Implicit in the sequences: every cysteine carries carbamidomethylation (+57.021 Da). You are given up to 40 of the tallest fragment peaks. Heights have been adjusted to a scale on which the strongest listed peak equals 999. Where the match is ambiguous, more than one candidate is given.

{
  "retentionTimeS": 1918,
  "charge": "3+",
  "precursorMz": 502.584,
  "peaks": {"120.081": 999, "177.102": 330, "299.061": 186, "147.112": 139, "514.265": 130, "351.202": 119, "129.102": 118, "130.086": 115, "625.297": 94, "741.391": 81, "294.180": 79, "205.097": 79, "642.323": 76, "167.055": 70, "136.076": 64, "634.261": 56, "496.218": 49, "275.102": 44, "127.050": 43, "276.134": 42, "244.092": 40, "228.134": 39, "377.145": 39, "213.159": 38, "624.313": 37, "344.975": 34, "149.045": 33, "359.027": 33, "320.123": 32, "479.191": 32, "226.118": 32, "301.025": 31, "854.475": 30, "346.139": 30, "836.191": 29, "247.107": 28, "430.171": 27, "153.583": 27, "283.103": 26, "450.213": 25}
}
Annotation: 147.112 [y1 +K], 294.180 [y2 +F], 351.202 [y3 +G], 514.265 [y4 +Y], 642.323 [y5 +Q], 741.391 [y6 +V], 854.475 [y7 +L], 205.097 [b2 +GF], 377.145 [b4 +GD], 129.102 [y1-H2O], 130.086 [y1-NH3], 625.297 [y5-NH3], 430.171 [b5-H2O], 634.261 [b7-H2O], 177.102 [a2], 213.159 [internal-LV], 228.134 [internal-VQ], 244.092 [internal-GDA], 276.134 [internal-AGF], 320.123 [internal-FGD], 496.218 [internal-QYGF], 120.081 [F immonium], 136.076 [Y immonium]
Candidate: GFGDAGFLVQYGFK
Match confidence: 0.99
Lower-ranked matches: none close
Bonds covered: 9 of 13
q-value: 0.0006
Protein's organism: Kuenenia stuttgartiensis

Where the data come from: The study's record names Candidatus Kuenenia stuttgartensis and Candidatus Brocadia sapporoensis. Conditions of this sample: material: enrichment culture biomass. The digestion used trypsin. Spectra were recorded on Q Exactive using HCD fragmentation.